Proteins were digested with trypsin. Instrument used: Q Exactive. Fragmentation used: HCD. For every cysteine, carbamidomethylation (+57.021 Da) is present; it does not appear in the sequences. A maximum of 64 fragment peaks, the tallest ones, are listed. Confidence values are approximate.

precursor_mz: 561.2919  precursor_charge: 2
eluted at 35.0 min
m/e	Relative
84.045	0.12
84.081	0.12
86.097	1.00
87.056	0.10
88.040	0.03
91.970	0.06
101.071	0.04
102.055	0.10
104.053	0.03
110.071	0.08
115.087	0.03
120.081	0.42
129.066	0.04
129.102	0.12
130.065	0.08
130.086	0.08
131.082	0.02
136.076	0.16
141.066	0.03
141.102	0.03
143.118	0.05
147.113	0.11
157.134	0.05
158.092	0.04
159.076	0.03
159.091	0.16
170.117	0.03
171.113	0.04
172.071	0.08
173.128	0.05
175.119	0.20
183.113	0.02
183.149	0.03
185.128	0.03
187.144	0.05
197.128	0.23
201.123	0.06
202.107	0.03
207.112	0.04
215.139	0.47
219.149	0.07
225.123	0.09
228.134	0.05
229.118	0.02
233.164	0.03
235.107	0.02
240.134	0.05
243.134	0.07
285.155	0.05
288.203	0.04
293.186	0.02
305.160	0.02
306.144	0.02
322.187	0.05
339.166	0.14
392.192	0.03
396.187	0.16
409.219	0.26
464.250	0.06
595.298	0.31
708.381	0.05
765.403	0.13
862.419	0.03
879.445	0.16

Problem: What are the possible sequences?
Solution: ELNGLWSFR
Confidence: 0.99

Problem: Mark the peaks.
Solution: imm(E-H2O) (84.045); imm(L/I) (86.097); imm(N) (87.056); a1 (102.055); imm(F) (120.081); int GL-CO (143.118); y1-NH3 (158.092); imm(W) (159.091); int GL (171.113); int NG (172.071); y1 (175.119); int SF-CO (207.112); a2 (215.139); b2-H2O (225.123); int LN (228.134); int SF (235.107); b2 (243.134); int LNG (285.155); y2-NH3 (305.160); y2 (322.187); b3-H2O (339.166); y3-NH3 (392.192); b4-H2O (396.187); y3 (409.219); y4 (595.298); y5 (708.381); y6 (765.403); y7-NH3 (862.419); y7 (879.445)

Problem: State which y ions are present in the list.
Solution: y1, y2, y3, y4, y5, y6 and y7.